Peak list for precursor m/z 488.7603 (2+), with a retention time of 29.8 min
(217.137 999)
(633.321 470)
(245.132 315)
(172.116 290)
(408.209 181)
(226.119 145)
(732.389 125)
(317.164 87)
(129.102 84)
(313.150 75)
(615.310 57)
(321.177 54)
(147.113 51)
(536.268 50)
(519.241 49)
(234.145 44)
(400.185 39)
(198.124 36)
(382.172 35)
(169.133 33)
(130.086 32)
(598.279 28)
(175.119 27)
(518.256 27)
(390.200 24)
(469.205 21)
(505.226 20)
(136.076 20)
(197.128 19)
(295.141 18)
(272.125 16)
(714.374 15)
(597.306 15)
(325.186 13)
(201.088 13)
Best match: MIVPQSSSK, 99%
Modified residues: none | Elemental formula: C41H73N11O14S | Calculated mass: 975.5059 Da | Error: +0.1 ppm | Share of listed intensity explained: 86% | Bond coverage: 7 of 8 | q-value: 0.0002 | Source protein: Uncharacterized protein (TDE_2779, Q73IZ8) | Residues: 135-143 | Species: Treponema denticola | Order not fixed by the main ion series: M1-I2
Peaks accounted for:
(217.137 999) = a2
(633.321 470) = y6
(245.132 315) = b2
(172.116 290) = unknown
(408.209 181) = y4
(226.119 145) = int(PQ)
(732.389 125) = y7
(317.164 87) = y6 2+
(129.102 84) = y1-H2O
(313.150 75) = int(PQS)
(615.310 57) = y6-H2O
(321.177 54) = y3
(147.113 51) = y1
(536.268 50) = y5
(519.241 49) = y5-NH3
(234.145 44) = y2
(400.185 39) = int(PQSS)
(198.124 36) = int(PQ-CO)
(382.172 35) = unknown
(169.133 33) = int(VP-CO)
(130.086 32) = y1-NH3
(598.279 28) = unknown
(175.119 27) = unknown
(518.256 27) = y5-H2O
(390.200 24) = y4-H2O
(469.205 21) = unknown
(505.226 20) = unknown
(136.076 20) = unknown
(197.128 19) = int(VP)
(295.141 18) = int(PQS-H2O)
(272.125 16) = unknown
(714.374 15) = y7-H2O
(597.306 15) = unknown
(325.186 13) = int(VPQ)
(201.088 13) = unknown

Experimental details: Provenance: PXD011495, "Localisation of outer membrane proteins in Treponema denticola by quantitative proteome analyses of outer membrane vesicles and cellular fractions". organism=Treponema denticola ATCC 35405. Sample conditions: strain: ATCC 35405. Digest: trypsin. The mass spectrometer used for acquisition was Q Exactive.